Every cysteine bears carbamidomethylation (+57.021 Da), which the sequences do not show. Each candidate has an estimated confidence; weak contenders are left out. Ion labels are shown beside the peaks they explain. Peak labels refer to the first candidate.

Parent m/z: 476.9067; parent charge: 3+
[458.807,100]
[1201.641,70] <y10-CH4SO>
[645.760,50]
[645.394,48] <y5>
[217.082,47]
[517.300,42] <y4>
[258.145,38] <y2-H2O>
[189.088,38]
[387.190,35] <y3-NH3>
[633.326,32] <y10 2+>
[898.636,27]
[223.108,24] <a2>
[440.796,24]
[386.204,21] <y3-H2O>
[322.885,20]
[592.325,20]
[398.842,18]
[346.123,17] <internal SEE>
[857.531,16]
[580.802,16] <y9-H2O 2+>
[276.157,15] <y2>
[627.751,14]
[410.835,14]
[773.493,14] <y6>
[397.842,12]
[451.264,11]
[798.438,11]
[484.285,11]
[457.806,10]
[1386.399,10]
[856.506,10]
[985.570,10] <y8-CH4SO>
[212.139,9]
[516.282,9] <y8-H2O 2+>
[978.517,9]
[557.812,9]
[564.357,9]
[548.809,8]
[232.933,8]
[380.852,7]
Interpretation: YSEEM[Oxidation]KKIQEK
Match confidence: 0.99
Modifications: oxidation on M5
Precursor mass error: +1.1 ppm
Matched intensity: 43%
Bond coverage: 5 of 10
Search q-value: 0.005
Source protein: Transcriptional activator protein Pur-alpha (PURA, Q00577)
Protein positions: 274-284
Order taken from the database: S2-M5, I8-Q9, E10-K11

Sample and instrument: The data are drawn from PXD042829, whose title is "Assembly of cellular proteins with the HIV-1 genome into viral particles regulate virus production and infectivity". The specimen is from Homo sapiens. Experimental condition: strain: Jurkat Flp-In T-REx; material: GFP-trap immunoprecipitate from cell lysate. Digestion enzyme: trypsin. The mass spectrometer was Q Exactive. Fragments with a clear isotope pattern were recalculated as singly charged ions.